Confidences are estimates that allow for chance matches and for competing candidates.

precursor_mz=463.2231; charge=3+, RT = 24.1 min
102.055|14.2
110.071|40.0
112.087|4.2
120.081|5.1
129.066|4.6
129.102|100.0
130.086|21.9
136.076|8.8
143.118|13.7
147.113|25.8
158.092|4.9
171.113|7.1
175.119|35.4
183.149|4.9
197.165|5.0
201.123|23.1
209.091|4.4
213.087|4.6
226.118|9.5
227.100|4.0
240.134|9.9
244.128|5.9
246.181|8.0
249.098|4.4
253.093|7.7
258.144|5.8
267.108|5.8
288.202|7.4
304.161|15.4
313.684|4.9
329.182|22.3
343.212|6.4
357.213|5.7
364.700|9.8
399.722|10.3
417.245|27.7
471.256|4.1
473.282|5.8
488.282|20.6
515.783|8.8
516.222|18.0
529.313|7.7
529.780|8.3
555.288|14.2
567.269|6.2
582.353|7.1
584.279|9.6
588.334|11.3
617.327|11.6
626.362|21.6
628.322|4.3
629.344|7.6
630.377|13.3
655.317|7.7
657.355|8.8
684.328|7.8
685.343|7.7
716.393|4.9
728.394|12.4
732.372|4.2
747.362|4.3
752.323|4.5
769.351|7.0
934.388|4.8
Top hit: DKLPDDHYQEK
Certainty: secure
Formula: C60H90N16O22 | Calculated monoisotopic mass: 1386.6416 Da | Error: +4.3 ppm | Explained intensity: 37% | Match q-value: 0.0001 | Source protein: Myotubularin-related protein 13 (SBF2, Q86WG5) | Observed mass: 1386.647 Da | Order not fixed by the main ion series: D1-K2, Y8-E10
Fragment assignments:
Imm-E 102.055
Imm-H 110.071
y1-H2O 129.102
y1-NH3 130.086
Imm-Y 136.076
y1 147.113
b2-H2O 226.118
b2-NH3 227.100
b2 244.128
y2-H2O 258.144
b3 357.213
y8 2+ 516.222
y4 567.269
b6 684.328
y7 934.388
Likely interfering peptide: NSRPEANEALER/3 at m/z 462.57, with y1 175.119, y2 304.161, y3 417.245, y4 488.282, b5 584.279, y5 617.327, b6 655.317

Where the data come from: organism=Homo sapiens. The sample: strain: VCaP; material: prostate cancer cell line. The protease here was trypsin. Recorded with HCD fragmentation (instrument: Q Exactive Plus).